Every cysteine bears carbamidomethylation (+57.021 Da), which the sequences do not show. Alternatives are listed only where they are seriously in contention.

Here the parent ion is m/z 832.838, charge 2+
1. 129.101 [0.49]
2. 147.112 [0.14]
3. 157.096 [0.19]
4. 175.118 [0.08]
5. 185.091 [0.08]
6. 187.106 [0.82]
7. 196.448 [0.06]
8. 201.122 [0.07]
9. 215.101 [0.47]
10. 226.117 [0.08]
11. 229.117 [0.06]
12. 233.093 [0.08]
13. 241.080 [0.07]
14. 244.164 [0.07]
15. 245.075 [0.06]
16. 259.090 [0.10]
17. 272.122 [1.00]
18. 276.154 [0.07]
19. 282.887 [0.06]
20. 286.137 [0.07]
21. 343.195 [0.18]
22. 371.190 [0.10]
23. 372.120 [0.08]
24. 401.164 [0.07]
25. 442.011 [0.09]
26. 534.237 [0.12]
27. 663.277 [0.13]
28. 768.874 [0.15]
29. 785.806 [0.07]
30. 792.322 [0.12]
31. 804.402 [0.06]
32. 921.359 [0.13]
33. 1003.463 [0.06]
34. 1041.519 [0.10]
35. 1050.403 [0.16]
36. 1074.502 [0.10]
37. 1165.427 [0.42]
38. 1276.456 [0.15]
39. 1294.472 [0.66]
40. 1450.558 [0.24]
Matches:
#1 DVGVEDEEEEEEEK, 0.99
Elemental formula: C66H101N15O35 | Monoisotopic mass: 1663.6584 Da | Matched intensity: 83% | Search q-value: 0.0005 | From protein: Caveolae associated protein 2a (CAVIN2, A0A671W2Q9) | Protein's organism: Sparus aurata | Measured neutral mass: 1663.661 Da
Fragment matches:
y1-H2O: 129.101
y1: 147.112
int VG: 157.096
a2: 187.106
int VE-CO: 201.122
b2: 215.101
int VE: 229.117
int EE-H2O: 241.080
int ED: 245.075
int EE: 259.090
b3: 272.122
y2: 276.154
int GVE: 286.137
a4: 343.195
b4: 371.190
int GVED: 401.164
y4: 534.237
y5: 663.277
y6: 792.322
y7: 921.359
y8: 1050.403
y9: 1165.427
y10-H2O: 1276.456
y10: 1294.472
y12: 1450.558

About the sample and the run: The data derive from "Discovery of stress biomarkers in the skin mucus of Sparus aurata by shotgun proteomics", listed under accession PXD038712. The specimen is from Sparus aurata. Sample conditions: material: skin mucus; treatment: hypoxia. Protein digestion was performed with trypsin. Spectra were acquired on Q Exactive.